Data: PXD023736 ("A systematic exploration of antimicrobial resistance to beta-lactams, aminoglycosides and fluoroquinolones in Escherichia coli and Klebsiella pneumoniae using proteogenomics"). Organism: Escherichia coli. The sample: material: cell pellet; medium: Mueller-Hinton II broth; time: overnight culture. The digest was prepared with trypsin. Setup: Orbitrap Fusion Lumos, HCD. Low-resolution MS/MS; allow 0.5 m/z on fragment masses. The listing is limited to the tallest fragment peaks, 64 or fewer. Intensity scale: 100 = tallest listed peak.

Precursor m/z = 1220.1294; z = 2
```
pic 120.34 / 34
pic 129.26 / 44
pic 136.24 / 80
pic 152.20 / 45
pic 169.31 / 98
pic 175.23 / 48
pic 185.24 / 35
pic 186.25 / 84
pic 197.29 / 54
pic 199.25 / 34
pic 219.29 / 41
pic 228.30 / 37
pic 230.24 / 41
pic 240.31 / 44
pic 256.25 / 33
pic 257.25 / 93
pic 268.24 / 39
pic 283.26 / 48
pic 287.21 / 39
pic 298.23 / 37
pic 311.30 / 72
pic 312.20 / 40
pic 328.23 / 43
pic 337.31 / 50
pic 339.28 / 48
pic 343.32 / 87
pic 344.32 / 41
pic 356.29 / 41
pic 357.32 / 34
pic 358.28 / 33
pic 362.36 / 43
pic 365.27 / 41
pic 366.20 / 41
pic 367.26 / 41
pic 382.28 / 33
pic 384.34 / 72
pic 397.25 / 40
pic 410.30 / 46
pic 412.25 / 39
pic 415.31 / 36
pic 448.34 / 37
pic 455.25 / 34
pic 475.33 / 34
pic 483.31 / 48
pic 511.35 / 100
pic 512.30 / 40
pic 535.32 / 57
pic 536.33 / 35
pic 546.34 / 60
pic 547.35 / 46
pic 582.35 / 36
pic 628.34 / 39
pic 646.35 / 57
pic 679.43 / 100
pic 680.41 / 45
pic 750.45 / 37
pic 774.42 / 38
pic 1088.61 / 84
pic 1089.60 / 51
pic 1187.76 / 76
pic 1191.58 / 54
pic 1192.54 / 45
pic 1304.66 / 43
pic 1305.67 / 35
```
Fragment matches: 136.24: immonium Y; 175.23: y1; 219.29: a2; 256.25: y2-18; 455.25: b4-17; 646.35: y6; 774.42: y8; 1191.58: y12; 1192.54: y12 13C; 1304.66: y13
Interpretation: FVQPGTQVYDLGC[Carbamidomethyl]SLGAATLSVR (90%)
Mods: carbamidomethylation on C13; Molecular formula: C107H171N29O34S; Monoisotopic mass: 2438.2264 Da; Explained intensity: 15%; Cleavages seen: 5 of 22; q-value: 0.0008; Protein's organism: Escherichia coli; Observed mass: 2438.244 Da; Order taken from the database: F1-D10, G12-L15, G16-A17, A18-V22